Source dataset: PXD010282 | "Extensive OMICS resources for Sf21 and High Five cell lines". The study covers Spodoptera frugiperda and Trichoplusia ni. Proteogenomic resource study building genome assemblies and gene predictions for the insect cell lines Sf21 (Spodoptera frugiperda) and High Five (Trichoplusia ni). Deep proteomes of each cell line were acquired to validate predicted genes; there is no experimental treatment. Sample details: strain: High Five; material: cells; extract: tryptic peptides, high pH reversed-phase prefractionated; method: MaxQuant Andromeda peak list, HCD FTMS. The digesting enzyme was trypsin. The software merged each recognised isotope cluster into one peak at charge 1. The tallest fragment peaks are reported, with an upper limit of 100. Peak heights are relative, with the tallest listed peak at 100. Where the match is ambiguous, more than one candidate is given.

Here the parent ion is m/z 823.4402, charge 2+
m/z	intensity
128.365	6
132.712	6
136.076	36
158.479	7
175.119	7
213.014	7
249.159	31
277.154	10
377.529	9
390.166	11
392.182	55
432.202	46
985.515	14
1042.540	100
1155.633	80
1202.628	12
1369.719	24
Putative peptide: YLDVIGNNIVLPC[Carbamidomethyl]R (near certain)
Elemental formula: C73H120N20O21S
Precursor mass error: +0.1 ppm
Bonds covered: 7 of 13
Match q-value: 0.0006
From protein: Neural/ectodermal development factor IMP-L2-like (LOC113505698, A0A7E5WVW4)
Precursor neutral mass: 1644.866 Da
Interpreted peaks: 175.119 -> y1 | 432.202 -> y3 | 985.515 -> y8 | 1042.540 -> y9 | 1155.633 -> y10 | 1369.719 -> y12 | 277.154 -> b2 | 392.182 -> b3 | 249.159 -> a2 | 136.076 -> imm(Y)